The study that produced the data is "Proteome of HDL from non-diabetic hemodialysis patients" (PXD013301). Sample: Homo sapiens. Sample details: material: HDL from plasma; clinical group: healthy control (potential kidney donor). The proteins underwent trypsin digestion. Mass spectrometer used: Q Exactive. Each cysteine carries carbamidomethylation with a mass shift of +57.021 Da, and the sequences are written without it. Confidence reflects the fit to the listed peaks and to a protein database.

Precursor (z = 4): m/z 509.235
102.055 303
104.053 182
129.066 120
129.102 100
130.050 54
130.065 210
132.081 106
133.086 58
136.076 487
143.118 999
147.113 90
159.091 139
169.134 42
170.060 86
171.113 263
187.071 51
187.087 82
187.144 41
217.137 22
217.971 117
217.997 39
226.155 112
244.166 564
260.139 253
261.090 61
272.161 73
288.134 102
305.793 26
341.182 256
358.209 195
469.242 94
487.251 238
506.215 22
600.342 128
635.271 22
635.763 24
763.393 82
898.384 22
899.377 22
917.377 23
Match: GITWGEETLMEYLENPK with an aluminium ion in place of three protons (+23.958 Da) (unlocalised)
Estimated confidence: 90%
Close rivals: n/a
Organism: Bos taurus
Labelled peaks: 102.055 [imm E]; 104.053 [imm M]; 129.102 [y1-H2O]; 136.076 [imm Y]; 143.118 [a2]; 147.113 [y1]; 159.091 [imm W]; 171.113 [b2]; 187.071 [internal-GE]; 226.155 [y2-H2O]; 244.166 [y2]; 260.139 [internal-TW-CO]; 272.161 [b3]; 288.134 [internal-TW]; 341.182 [y3-NH3]; 358.209 [y3]; 469.242 [y4-H2O]; 487.251 [y4]; 763.393 [y6]; 898.384 [y7-H2O]; 899.377 [y7-NH3]